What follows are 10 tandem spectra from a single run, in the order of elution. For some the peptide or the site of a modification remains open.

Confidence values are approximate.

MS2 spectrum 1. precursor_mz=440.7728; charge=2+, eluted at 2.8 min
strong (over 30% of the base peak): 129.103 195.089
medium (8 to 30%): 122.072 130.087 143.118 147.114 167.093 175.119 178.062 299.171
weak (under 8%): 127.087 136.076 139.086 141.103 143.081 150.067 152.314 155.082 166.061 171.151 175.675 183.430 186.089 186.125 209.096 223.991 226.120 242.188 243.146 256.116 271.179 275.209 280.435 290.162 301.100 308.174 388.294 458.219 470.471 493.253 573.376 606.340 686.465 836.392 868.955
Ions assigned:
m/z 147.114: y1
m/z 275.209: y2
m/z 388.294: y3
m/z 573.376: y5
m/z 686.465: y6
m/z 195.089: b2
m/z 308.174: b3
m/z 493.253: b5
m/z 606.340: b6
m/z 129.103: y1-H2O
m/z 130.087: y1-NH3
m/z 290.162: b3-H2O
m/z 167.093: a2
m/z 299.171: internal-LGQ
Best hit: GHLGQIKK, 99%
Precursor error: +2.3 ppm | Backbone bonds with an ion: 5 of 7

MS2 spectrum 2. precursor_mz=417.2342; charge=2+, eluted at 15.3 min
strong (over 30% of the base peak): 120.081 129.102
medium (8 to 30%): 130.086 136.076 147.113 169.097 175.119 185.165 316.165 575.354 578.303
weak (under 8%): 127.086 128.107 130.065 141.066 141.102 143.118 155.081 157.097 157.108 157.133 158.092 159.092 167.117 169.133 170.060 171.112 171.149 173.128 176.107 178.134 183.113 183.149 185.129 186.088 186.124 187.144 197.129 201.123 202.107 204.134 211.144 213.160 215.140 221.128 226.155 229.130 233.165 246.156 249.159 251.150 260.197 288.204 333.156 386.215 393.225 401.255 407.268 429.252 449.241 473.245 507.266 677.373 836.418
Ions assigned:
m/z 175.119: y1
m/z 246.156: y2
m/z 393.225: y3
m/z 507.266: y4
m/z 578.303: y5
m/z 677.373: y6
m/z 157.097: b2
m/z 157.108: y1-H2O
m/z 158.092: y1-NH3
m/z 229.130: y2-NH3
m/z 129.102: a2
m/z 143.118: internal-VA-CO
m/z 171.112: internal-VA
m/z 186.088: internal-AN
m/z 333.156: internal-ANF
m/z 120.081: Imm-F
Best hit: GVVANFAR, 99%
Precursor error: -2.0 ppm | Backbone bonds with an ion: 6 of 7

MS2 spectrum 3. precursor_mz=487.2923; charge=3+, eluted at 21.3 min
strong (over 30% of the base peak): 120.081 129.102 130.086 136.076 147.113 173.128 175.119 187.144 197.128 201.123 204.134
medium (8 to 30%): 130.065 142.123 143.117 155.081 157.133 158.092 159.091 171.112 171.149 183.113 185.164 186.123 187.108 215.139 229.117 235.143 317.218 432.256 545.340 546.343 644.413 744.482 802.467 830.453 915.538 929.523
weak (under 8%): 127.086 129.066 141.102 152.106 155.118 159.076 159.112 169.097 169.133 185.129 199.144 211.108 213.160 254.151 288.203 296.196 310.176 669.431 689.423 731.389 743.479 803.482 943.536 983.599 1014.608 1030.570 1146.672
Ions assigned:
m/z 147.113: y1
m/z 204.134: y2
m/z 317.218: y3
m/z 159.112: y3^2+
m/z 669.431: y7
m/z 983.599: y10
m/z 1146.672: y11
m/z 215.139: b2
m/z 129.102: y1-H2O
m/z 130.086: y1-NH3
m/z 186.123: y2-H2O
m/z 187.108: y2-NH3
m/z 197.128: b2-H2O
m/z 296.196: b3-H2O
m/z 187.144: a2
m/z 254.151: internal-PGV
m/z 136.076: Imm-Y
Best hit: ITVYSARPGVVIGK, 99%
Precursor error: -0.5 ppm | Backbone bonds with an ion: 7 of 13

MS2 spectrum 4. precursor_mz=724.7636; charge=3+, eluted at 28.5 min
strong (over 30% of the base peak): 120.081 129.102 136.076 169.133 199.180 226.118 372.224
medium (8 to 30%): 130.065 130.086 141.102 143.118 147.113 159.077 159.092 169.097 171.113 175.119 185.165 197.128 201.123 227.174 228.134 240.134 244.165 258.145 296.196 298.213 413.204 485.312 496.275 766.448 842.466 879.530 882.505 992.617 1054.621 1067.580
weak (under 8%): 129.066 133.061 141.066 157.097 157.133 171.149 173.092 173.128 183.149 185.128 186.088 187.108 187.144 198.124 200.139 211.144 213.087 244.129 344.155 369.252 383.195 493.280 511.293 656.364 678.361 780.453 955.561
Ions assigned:
m/z 147.113: y1
m/z 372.224: y3
m/z 485.312: y4
m/z 882.505: y9
m/z 1067.580: y12
m/z 227.174: b2
m/z 298.213: b3
m/z 369.252: b4
m/z 780.453: b8
m/z 879.530: b9
m/z 992.617: b10
m/z 129.102: y1-H2O
m/z 130.086: y1-NH3
m/z 258.145: y2-NH3
m/z 199.180: a2
m/z 186.088: internal-GGA
m/z 228.134: internal-IGG
m/z 240.134: internal-PAA
m/z 383.195: internal-PDAV
m/z 496.275: internal-PDAVL
Best hit: ILAAKPDAVLIGGAGTPAALPQK, 99%
Precursor error: +0.5 ppm | Backbone bonds with an ion: 11 of 22

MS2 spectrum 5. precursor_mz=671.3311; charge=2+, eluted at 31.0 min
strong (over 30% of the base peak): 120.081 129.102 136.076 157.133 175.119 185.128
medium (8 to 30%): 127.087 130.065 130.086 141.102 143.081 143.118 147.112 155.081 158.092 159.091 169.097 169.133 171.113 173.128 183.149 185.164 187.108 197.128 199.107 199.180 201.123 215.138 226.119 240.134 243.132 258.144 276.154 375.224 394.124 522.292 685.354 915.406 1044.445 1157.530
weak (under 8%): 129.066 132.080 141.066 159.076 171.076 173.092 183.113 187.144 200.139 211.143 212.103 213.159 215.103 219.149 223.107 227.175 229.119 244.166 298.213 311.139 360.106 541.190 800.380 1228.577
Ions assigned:
m/z 147.112: y1
m/z 276.154: y2
m/z 375.224: y3
m/z 522.292: y4
m/z 685.354: y5
m/z 800.380: y6
m/z 915.406: y7
m/z 1044.445: y8
m/z 1157.530: y9
m/z 1228.577: y10
m/z 185.128: b2
m/z 298.213: b3
m/z 129.102: y1-H2O
m/z 130.086: y1-NH3
m/z 258.144: y2-H2O
m/z 157.133: a2
m/z 201.123: internal-VE-CO
m/z 215.138: internal-LE-CO
m/z 229.119: internal-VE
m/z 243.132: internal-LE
m/z 311.139: internal-YF
m/z 360.106: internal-EDD
m/z 394.124: internal-DDY
m/z 541.190: internal-DDYF
m/z 120.081: Imm-F
m/z 136.076: Imm-Y
Best hit: IALEDDYFVEK, 99%
Precursor error: -1.8 ppm | Backbone bonds with an ion: 10 of 10

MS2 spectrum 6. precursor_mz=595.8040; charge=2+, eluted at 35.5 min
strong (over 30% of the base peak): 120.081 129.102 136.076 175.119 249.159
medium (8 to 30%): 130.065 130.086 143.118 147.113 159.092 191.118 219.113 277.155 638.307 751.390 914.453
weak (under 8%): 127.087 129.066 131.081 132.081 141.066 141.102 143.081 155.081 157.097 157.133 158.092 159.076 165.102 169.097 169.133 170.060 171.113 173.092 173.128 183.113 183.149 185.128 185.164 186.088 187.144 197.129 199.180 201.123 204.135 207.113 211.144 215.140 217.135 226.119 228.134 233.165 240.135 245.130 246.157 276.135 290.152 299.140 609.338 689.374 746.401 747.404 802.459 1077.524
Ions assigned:
m/z 175.119: y1
m/z 638.307: y5
m/z 751.390: y6
m/z 914.453: y7
m/z 1077.524: y8
m/z 277.155: b2
m/z 158.092: y1-NH3
m/z 249.159: a2
m/z 143.118: internal-IG-CO
m/z 171.113: internal-IG
m/z 186.088: internal-GQ
m/z 120.081: Imm-F
m/z 136.076: Imm-Y
Best hit: LYYIGQMFR, 99%
Precursor error: -1.6 ppm | Backbone bonds with an ion: 5 of 8

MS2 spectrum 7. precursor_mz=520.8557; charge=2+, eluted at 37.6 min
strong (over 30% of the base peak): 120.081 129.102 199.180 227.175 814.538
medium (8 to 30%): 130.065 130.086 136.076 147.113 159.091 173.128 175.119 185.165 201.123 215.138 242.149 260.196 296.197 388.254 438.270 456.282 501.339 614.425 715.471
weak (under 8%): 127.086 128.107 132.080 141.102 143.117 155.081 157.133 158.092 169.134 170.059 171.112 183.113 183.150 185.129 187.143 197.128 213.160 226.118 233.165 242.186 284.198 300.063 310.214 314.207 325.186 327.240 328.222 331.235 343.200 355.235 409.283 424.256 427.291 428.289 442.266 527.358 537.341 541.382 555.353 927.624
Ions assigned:
m/z 147.113: y1
m/z 260.196: y2
m/z 331.235: y3
m/z 388.254: y4
m/z 501.339: y5
m/z 614.425: y6
m/z 715.471: y7
m/z 814.538: y8
m/z 927.624: y9
m/z 227.175: b2
m/z 427.291: b4
m/z 129.102: y1-H2O
m/z 130.086: y1-NH3
m/z 242.186: y2-H2O
m/z 314.207: y3-NH3
m/z 409.283: b4-H2O
m/z 199.180: a2
m/z 143.117: internal-LG-CO
m/z 157.133: internal-AL-CO
m/z 171.112: internal-LG
m/z 173.128: internal-VT-CO
m/z 183.113: internal-VT-H2O
m/z 185.129: internal-AL
m/z 185.165: internal-LV-CO
m/z 187.143: internal-TL-CO
m/z 197.128: internal-TL-H2O
m/z 201.123: internal-VT
m/z 213.160: internal-LV
m/z 215.138: internal-TL
m/z 242.149: internal-LGA
m/z 284.198: internal-LLG
m/z 310.214: internal-TLL-H2O
m/z 328.222: internal-TLL
m/z 355.235: internal-LLGA
Best hit: ILVTLLGALK, 50%; or IIVTLLGALK, 50%
I/L variants: identical fragment masses.

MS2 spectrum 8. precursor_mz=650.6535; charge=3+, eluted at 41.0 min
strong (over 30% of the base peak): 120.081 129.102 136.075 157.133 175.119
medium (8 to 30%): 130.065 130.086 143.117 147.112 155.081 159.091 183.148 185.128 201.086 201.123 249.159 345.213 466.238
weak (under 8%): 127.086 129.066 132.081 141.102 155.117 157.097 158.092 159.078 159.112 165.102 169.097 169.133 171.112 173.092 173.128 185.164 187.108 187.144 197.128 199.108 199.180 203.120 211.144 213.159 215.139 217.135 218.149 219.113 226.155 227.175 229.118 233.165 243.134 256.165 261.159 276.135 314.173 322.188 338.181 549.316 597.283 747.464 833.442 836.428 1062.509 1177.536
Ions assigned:
m/z 175.119: y1
m/z 322.188: y2
m/z 549.316: y4
m/z 833.442: y6
m/z 1062.509: y8
m/z 1177.536: y9
m/z 185.128: b2
m/z 256.165: b3
m/z 158.092: y1-NH3
m/z 157.133: a2
m/z 314.173: internal-LAE
m/z 120.081: Imm-F
Best hit: ALAELFQDNDFHNIFR, 99%
Precursor error: -2.3 ppm | Backbone bonds with an ion: 8 of 15

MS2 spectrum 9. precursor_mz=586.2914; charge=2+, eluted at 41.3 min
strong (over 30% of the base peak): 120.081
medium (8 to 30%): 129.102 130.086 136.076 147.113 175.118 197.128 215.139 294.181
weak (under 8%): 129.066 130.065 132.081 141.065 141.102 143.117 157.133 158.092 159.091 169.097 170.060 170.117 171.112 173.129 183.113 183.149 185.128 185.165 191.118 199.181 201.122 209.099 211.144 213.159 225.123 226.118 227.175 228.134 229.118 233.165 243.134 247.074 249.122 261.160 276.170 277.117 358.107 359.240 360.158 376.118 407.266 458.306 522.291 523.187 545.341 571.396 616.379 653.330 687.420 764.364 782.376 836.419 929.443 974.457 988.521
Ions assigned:
m/z 147.113: y1
m/z 294.181: y2
m/z 407.266: y3
m/z 522.291: y4
m/z 653.330: y5
m/z 782.376: y6
m/z 929.443: y7
m/z 243.134: b2
m/z 129.102: y1-H2O
m/z 130.086: y1-NH3
m/z 276.170: y2-H2O
m/z 764.364: y6-H2O
m/z 225.123: b2-H2O
m/z 215.139: a2
m/z 201.122: internal-DI-CO
m/z 229.118: internal-DI
m/z 233.165: internal-LF-CO
m/z 247.074: internal-MD
m/z 249.122: internal-FE-CO
m/z 261.160: internal-LF
m/z 277.117: internal-FE
m/z 358.107: internal-EMD-H2O
m/z 360.158: internal-MDI
m/z 376.118: internal-EMD
m/z 523.187: internal-FEMD
m/z 120.081: Imm-F
Best hit: ELFEMDIFK, 99%
Precursor error: +4.4 ppm | Backbone bonds with an ion: 7 of 8

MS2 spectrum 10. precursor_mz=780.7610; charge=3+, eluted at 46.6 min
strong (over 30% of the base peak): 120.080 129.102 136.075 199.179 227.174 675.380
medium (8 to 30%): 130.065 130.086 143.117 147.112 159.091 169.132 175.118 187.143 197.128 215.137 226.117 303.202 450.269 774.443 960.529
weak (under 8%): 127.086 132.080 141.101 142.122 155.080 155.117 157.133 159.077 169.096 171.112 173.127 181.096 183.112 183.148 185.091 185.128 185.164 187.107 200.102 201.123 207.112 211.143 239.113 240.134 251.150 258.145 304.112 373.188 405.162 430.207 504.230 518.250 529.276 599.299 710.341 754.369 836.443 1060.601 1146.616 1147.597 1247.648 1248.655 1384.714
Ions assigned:
m/z 147.112: y1
m/z 303.202: y3
m/z 450.269: y4
m/z 675.380: y6
m/z 774.443: y7
m/z 960.529: y8
m/z 1146.616: y9
m/z 1247.648: y10
m/z 1384.714: y11
m/z 227.174: b2
m/z 129.102: y1-H2O
m/z 130.086: y1-NH3
m/z 199.179: a2
m/z 169.132: internal-VP-CO
m/z 187.143: internal-LT-CO
m/z 197.128: internal-VP
m/z 215.137: internal-LT
m/z 226.117: internal-PQ
m/z 239.113: internal-HT
m/z 251.150: internal-IH
m/z 304.112: internal-STD
m/z 373.188: internal-PQF
m/z 405.162: internal-TSTD
m/z 430.207: internal-PQFG
m/z 529.276: internal-PQFGV
m/z 120.080: Imm-F
m/z 159.091: Imm-W
m/z 1248.655: y10 isotope
Best hit: ILLTSTDVIHTWWVPQFGVK, 99%
Precursor error: -2.8 ppm | Backbone bonds with an ion: 10 of 19

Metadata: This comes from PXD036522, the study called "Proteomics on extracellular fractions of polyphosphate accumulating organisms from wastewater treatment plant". Conditions of this sample: organism: polyphosphate accumulating organism enrichment (Ca. Accumulibacter, Dechloromonas); material: extracellular polymeric substances of enrichment biomass; treatment: 13C-acetate labelling; medium: mineral medium with acetate and yeast extract; setting: anaerobic-aerobic sequencing batch reactor, end of aerobic phase; extract: alkaline EPS extraction (0.1 M NaOH, 80 °C). The proteins were cleaved with trypsin. MS2 spectra: HCD, acquired on Q Exactive.